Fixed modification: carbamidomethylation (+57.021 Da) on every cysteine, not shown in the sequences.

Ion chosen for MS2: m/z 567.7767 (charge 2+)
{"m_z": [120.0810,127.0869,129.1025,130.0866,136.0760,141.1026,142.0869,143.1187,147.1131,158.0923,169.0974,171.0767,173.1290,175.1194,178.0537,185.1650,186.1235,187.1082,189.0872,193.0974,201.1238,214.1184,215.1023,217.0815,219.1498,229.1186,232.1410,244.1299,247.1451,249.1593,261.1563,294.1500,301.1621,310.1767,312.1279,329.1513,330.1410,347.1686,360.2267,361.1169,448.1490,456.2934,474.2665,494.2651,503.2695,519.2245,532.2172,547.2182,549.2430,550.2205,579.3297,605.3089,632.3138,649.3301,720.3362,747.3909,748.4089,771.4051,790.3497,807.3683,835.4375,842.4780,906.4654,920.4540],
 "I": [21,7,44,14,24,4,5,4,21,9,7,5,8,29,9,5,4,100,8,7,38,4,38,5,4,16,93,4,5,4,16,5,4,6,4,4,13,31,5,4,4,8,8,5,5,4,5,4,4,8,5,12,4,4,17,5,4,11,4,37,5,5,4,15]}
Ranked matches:
- DVLSN(deam)MNVNK (prob. 99%)
Chemical formula: C46H79N13O18S
Error: +0.2 ppm
Share of listed intensity explained: 42%
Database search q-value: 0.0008
Order taken from the database: D1-V2
Labelled peaks:
mz,ion
129.1025,y1-H2O
130.0866,y1-NH3
147.1131,y1
187.1082,a2
215.1023,b2
244.1299,y2-NH3
261.1563,y2
310.1767,b3-H2O
360.2267,y3
361.1169,internal N(deam)MN
448.1490,internal SN(deam)MN
474.2665,y4
605.3089,y5
720.3362,y6
807.3683,y7
920.4540,y8

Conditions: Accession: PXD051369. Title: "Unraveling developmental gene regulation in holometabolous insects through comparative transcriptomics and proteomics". The analysed material came from Bombyx mori. Protease for the digest: trypsin. MS/MS on Orbitrap Exploris 480, fragmentation by HCD.